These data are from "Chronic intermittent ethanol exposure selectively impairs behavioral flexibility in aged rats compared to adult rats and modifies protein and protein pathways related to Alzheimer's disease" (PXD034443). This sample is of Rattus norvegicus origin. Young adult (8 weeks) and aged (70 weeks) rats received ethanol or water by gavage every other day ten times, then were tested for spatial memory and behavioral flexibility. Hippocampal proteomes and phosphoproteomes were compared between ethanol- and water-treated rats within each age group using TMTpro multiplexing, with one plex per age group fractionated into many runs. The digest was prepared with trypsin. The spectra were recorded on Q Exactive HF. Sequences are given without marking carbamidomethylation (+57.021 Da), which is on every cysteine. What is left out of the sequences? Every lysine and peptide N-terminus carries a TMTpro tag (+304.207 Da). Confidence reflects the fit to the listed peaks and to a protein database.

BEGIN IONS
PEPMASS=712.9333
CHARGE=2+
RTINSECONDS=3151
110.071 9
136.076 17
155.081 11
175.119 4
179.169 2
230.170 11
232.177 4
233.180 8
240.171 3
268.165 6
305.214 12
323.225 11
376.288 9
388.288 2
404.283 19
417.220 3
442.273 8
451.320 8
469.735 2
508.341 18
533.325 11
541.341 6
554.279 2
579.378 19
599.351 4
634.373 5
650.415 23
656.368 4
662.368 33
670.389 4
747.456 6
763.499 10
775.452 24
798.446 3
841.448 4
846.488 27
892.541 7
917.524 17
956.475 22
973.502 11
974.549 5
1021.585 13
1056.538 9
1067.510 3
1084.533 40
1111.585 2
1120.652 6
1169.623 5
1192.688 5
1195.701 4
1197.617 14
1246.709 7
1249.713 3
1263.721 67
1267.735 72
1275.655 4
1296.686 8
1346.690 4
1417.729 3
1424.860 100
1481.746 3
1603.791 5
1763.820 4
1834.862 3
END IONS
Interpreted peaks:
intact tag: 305.214
a1: 376.288
b1: 404.283
y1: 451.320
y2: 508.341
b2: 533.325
y3: 579.378
a3: 634.373
y4: 650.415
b3: 662.368
a4: 747.456
y5: 763.499
b4: 775.452
b5: 846.488
y6: 892.541
b6: 917.524
b7: 974.549
y7: 1021.585
prec: 1424.860
Peptide matches:
- VEEIAAGK (very strong)
Modifications: only the fixed ones
Molecular formula: C51[13C]14H111N11[15N]4O19
Mass error: -0.8 ppm
Matched intensity: 46%
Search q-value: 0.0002
Measured neutral mass: 1423.852 Da